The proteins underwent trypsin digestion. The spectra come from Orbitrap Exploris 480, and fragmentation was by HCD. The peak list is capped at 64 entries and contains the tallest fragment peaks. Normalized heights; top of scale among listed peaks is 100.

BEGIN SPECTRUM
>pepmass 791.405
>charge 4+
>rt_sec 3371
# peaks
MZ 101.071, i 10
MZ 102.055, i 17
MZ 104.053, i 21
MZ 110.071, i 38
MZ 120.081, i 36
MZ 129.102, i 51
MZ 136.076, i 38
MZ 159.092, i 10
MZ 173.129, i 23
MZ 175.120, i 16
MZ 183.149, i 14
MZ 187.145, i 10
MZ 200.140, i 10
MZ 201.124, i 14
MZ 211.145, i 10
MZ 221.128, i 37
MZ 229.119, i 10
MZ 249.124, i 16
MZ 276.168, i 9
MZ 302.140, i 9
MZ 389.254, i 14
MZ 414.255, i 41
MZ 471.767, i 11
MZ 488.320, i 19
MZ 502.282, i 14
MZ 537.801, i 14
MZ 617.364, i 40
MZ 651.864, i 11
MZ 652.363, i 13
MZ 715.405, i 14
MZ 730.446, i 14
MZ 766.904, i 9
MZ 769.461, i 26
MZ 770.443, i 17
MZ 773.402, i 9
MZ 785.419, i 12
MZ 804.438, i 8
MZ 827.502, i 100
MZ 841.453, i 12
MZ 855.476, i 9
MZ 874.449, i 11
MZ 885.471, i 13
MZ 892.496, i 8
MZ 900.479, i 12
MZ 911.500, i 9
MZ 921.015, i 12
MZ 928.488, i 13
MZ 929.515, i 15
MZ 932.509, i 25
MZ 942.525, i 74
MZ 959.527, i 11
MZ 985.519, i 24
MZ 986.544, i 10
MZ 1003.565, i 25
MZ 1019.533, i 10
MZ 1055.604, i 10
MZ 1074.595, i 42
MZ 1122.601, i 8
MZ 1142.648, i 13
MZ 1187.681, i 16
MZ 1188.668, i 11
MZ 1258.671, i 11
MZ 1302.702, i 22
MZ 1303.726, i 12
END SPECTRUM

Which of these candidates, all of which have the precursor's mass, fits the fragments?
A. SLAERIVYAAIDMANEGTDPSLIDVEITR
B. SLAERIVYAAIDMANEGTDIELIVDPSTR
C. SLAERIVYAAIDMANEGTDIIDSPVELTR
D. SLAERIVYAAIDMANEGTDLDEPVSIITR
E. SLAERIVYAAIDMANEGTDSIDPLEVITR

The answer is SLAERIVYAAIDMANEGTDSIDPLEVITR, option E.

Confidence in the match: very strong
Peak identities: immonium E 102.055 | immonium M 104.053 | immonium Y 136.076 | a(2) 173.129 | y(1) 175.120 | internal PL-CO 183.149 | b(2) 201.124 | internal PL 211.145 | internal ID 229.119 | y(2) 276.168 | y(3) 389.254 | y(7)²⁺ 414.255 | y(8)²⁺ 471.767 | y(4) 488.320 | b(9)²⁺ 502.282 | b(10)²⁺ 537.801 | y(5) 617.364 | b(12)²⁺ 651.864 | b(12)²⁺ iso1 652.363 | y(6) 730.446 | b(7) 769.461 | y(7) 827.502 | b(16)²⁺ 874.449 | b(8) 932.509 | y(8) 942.525 | b(9)-NH3 986.544 | b(9) 1003.565 | y(9) 1055.604 | b(10) 1074.595 | y(10) 1142.648 | b(11) 1187.681 | b(12) 1302.702